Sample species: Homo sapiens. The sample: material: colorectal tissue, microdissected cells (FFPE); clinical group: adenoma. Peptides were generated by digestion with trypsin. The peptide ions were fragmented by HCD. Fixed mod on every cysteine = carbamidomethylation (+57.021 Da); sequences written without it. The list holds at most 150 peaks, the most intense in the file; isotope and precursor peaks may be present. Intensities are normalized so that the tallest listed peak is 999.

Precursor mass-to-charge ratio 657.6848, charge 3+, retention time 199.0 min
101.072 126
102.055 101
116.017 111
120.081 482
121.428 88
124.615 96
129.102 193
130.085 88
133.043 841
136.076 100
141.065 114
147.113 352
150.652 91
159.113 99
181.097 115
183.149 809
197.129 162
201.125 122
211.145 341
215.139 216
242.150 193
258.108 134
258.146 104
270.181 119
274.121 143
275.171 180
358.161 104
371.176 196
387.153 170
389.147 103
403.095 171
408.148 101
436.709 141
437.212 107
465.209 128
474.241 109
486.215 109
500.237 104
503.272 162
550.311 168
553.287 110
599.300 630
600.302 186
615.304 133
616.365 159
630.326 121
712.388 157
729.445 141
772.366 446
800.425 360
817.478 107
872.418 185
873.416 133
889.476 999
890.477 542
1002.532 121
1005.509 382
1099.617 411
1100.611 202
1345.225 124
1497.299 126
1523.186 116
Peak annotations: imm(Q) = 101.072; imm(E) = 102.055; y1-H2O = 129.102; y1-NH3 = 130.085; imm(C(cam)) = 133.043; y1 = 147.113; b2 = 242.150; y2-NH3 = 258.146; y2 = 275.171; int(EEV) = 358.161; int(ICP) = 371.176; int(QEE) = 387.153; int(CLD) = 389.147; int(QEEV) = 486.215; b4 = 500.237; y9++ = 550.311; b5 = 599.300; b5 isotope = 600.302; y5 = 616.365; y10++ = 630.326; b6 = 712.388; y6 = 729.445; b7 = 872.418; b7 isotope = 873.416; y7 = 889.476; y7 isotope = 890.477; y9 = 1099.617; y9 isotope = 1100.611
Matches:
1) LQEEVICPICLDILQK (prob. 0.99)
Theoretical neutral mass: 1970.0217 Da | Error: +5.5 ppm | Cleavages seen: 10 of 15 | Taxon: Homo sapiens | Measured neutral mass: 1970.033 Da